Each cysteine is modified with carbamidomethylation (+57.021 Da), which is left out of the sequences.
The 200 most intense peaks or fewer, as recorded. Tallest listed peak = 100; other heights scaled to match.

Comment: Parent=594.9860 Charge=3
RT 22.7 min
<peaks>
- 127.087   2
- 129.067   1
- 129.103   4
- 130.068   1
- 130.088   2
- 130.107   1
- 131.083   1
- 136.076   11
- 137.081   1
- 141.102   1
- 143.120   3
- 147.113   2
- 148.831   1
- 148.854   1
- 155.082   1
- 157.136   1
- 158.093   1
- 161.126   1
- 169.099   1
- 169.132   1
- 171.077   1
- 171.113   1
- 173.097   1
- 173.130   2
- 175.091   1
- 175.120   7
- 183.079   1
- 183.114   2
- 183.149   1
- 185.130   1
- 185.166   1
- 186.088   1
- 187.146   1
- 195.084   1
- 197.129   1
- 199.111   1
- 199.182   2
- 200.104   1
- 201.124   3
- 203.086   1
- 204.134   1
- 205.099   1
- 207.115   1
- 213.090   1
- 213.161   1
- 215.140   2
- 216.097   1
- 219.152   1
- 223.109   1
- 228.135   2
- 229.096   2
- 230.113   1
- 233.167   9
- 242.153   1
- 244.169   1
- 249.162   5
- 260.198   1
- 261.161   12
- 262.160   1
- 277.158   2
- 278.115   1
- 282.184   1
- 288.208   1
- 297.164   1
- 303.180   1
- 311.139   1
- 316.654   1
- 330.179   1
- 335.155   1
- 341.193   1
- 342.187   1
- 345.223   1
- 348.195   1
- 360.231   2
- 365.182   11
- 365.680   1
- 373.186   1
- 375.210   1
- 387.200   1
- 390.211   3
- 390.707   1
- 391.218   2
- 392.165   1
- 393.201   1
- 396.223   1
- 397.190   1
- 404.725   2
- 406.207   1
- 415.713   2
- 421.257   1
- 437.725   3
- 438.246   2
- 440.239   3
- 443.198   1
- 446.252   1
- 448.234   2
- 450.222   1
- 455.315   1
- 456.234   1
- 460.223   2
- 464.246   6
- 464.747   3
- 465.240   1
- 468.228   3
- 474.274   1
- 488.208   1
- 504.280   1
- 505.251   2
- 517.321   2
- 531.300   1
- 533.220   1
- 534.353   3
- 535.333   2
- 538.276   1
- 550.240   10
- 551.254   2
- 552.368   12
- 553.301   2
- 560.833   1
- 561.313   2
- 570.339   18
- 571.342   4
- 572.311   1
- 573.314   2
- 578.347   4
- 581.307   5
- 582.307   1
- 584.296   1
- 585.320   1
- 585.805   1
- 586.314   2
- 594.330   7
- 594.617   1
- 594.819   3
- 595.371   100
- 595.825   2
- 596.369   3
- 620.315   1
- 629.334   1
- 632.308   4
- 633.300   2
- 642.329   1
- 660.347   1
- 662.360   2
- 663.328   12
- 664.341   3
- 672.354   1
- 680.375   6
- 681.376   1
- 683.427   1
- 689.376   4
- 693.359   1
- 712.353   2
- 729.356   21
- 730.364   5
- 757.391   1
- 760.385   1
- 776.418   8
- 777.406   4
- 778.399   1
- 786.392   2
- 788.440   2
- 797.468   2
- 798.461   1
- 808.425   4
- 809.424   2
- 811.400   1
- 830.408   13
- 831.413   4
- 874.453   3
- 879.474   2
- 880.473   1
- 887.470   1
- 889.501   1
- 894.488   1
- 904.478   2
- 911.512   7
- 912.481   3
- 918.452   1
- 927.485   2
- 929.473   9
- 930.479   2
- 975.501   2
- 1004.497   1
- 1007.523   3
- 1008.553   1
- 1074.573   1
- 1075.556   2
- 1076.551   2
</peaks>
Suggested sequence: SATHALVQAQLICSGAR (0.99)
Mods: only the fixed ones
Monoisotopic mass: 1781.9207 Da
Intensity explained: 16%
Source protein: Peroxisomal acyl-coenzyme A oxidase 2 (ACOX2, Q99424)
Species: Homo sapiens
Neutral mass: 1781.936 Da
Residues whose order the peaks leave open: S1-H4, G15-A16
Ion assignments: 175.120 y(1); 303.180 y(3); 390.211 y(4); 550.240 y(5); 663.328 y(6); 776.418 y(7); 904.478 y(8); 975.501 y(9); 397.190 b(4); 468.228 b(5); 581.307 b(6); 680.375 b(7); 808.425 b(8); 404.725 b(8)++; 879.474 b(9); 440.239 b(9)++; 1007.523 b(10); 504.280 b(10)++; 158.093 y(1)-NH3; 373.186 y(4)-NH3; 533.220 y(5)-NH3; 662.360 b(7)-H2O; 760.385 b(15)-H2O++; 131.083 a(2); 216.097 internal-SGA; 421.257 internal-HALV; 582.307 b(6) iso1; 681.376 b(7) iso1; 809.424 b(8) iso1; 880.473 b(9) iso1
Probable co-eluting peptide: LFVTPPEGSSR (2+, m/z 595.32): 261.161 b(2); 360.231 b(3); 406.207 y(4); 632.308 y(6); 729.356 y(7); 830.408 y(8); 929.473 y(9)

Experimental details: Sample from Homo sapiens. Pediatric focal segmental glomerulosclerosis patients were compared by steroid response to find proteins and pathways linked to steroid resistance. Formalin-fixed paraffin-embedded renal biopsies from steroid-sensitive and steroid-resistant patients were profiled by label-free LC-MS/MS proteomics. Sample details: material: kidney biopsy, formalin-fixed paraffin-embedded; clinical group: focal segmental glomerulosclerosis (children). Proteins were subjected to digestion with trypsin. Fragmentation was carried out by HCD, with Q Exactive HF as the instrument.